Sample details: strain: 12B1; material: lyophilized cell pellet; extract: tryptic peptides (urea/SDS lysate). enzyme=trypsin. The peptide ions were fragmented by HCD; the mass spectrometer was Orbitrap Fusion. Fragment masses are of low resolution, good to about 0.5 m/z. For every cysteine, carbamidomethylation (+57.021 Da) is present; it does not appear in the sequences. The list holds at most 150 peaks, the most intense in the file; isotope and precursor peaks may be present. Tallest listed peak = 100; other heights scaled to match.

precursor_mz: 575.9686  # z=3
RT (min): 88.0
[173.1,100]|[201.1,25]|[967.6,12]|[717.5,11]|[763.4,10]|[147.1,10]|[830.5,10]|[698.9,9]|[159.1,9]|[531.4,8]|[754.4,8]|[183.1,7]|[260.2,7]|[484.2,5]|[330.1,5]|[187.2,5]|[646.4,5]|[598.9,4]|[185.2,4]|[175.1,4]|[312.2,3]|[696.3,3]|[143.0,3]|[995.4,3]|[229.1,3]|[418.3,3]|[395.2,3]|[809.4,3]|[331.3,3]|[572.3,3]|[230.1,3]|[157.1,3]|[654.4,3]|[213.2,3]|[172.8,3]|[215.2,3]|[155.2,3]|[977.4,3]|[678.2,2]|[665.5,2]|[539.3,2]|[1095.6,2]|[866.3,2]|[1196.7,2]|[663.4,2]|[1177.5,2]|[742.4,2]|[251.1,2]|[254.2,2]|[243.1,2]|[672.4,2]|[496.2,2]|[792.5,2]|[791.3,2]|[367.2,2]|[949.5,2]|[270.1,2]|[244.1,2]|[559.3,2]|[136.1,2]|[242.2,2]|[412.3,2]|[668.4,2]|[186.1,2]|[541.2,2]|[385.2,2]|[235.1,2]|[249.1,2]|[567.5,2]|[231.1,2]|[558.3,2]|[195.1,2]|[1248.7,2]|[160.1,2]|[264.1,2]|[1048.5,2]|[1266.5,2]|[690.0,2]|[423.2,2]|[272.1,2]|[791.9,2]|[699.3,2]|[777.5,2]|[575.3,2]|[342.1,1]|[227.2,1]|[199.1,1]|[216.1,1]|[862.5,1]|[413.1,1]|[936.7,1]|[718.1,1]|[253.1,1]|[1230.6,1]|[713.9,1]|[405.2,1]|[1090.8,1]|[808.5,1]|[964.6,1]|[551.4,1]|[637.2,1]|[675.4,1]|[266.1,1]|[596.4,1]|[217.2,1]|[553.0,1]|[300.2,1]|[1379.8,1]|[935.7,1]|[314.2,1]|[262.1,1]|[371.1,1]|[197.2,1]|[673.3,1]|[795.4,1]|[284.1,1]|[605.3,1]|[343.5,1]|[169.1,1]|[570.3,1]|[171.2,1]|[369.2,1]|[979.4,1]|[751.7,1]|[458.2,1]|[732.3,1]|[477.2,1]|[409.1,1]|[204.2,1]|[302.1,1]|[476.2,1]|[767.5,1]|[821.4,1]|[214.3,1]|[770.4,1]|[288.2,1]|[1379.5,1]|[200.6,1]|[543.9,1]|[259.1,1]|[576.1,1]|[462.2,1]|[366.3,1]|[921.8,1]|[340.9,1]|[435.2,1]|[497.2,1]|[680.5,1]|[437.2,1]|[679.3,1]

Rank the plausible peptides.
SLEAETQHLADLSALK (99%)

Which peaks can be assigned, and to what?
y1 147.1
y2 260.2
y4 418.3
y5 531.4
y6 646.4
y7 717.5
y8 830.5
y9 967.6
y9++ 484.2
y10 1095.6
y11 1196.7
y12++ 663.4
y14++ 763.4
b2 201.1
b3 330.1
y2-NH3 243.1
y10-H2O++ 539.3
y14-H2O++ 754.4
b2-H2O 183.1
b3-H2O 312.2
b7-NH3 742.4
a2 173.1

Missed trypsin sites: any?
None present.